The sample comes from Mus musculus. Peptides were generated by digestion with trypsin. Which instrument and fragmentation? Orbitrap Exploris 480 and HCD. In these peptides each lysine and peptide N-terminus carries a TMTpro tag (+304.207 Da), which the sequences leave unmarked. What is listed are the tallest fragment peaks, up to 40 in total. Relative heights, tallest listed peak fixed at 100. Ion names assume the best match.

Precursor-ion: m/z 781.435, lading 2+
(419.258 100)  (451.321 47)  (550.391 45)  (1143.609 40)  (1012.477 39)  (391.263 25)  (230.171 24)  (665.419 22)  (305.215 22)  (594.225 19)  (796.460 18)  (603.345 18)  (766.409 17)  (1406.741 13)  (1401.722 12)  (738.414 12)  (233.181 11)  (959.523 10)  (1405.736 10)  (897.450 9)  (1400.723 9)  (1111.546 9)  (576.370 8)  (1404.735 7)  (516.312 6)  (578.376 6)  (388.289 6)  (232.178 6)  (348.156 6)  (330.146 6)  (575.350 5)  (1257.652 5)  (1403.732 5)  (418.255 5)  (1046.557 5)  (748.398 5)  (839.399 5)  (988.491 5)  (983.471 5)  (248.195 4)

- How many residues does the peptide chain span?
  Residue count: 8.

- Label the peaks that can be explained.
  451.321 = y1, 550.391 = y2, 665.419 = y3, 796.460 = y4, 959.523 = y5, 1046.557 = y6, 1143.609 = y7, 419.258 = b1, 516.312 = b2, 603.345 = b3, 766.409 = b4, 897.450 = b5, 1012.477 = b6, 1111.546 = b7, 748.398 = b4-H2O, 391.263 = a1, 575.350 = a3, 738.414 = a4, 330.146 = internal-PSY-H2O, 348.156 = internal-PSY, 594.225 = internal-PSYMD, 305.215 = whole tag

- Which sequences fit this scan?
  NPSYMDVK
Confidence: high

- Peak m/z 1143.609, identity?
  The m/z 1143.609 peak is y7, meaning the last 7 residues (PSYMDVK), charge 1+.